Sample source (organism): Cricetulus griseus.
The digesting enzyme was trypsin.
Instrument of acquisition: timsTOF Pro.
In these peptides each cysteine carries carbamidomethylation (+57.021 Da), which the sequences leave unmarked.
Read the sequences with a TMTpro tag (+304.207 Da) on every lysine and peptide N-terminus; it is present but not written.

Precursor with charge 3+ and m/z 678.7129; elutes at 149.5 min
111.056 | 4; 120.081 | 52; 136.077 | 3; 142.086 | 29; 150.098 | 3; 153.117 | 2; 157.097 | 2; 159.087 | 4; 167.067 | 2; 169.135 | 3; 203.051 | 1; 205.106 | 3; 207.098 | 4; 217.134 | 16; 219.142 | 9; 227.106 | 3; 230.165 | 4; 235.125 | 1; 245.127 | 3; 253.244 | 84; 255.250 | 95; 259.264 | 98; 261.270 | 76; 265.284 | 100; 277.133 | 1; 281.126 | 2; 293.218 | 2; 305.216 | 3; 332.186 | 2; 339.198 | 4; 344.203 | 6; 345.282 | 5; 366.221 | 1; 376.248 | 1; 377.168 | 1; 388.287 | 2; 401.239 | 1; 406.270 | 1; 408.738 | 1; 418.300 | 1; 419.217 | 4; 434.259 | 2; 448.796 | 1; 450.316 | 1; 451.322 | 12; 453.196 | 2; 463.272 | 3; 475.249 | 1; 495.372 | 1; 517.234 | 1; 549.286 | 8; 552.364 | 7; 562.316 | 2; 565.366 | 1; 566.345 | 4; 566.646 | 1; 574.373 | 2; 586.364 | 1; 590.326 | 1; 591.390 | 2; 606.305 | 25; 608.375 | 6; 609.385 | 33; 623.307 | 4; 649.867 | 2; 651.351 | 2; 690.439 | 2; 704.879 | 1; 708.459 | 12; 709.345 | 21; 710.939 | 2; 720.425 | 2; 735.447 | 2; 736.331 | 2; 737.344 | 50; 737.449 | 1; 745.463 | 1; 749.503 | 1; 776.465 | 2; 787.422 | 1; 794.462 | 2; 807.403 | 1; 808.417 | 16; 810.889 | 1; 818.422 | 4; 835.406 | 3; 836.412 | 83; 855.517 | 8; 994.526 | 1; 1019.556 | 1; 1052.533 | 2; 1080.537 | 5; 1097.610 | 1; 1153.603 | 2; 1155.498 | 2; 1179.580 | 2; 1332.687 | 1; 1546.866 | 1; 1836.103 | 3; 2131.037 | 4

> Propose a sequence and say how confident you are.
EDGMVPFVFVGTK (prob. 99%)

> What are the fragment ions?
120.08 = imm(F); 305.22 = cleaved tag; 406.27 = a_1+; 434.26 = b_1+; 451.32 = y_1+; 549.29 = b_2+; 552.36 = y_2+; 591.39 = y_3-H2O+; 606.31 = b_3+; 609.39 = y_3+; 690.44 = y_4-H2O+; 708.46 = y_4+; 737.34 = b_4+; 808.42 = a_5+; 836.41 = b_5+; 855.52 = y_5+; 1052.53 = a_7+; 1080.54 = b_7+

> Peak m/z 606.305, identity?
The peak at m/z 606.305 comes from b_3+, that is, the first 3 residues (EDG), charge 1+.

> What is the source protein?
RNA-binding protein FXR1 (FXR1, O70523), residues 329 to 341; it is shared, with other genes numbering 4.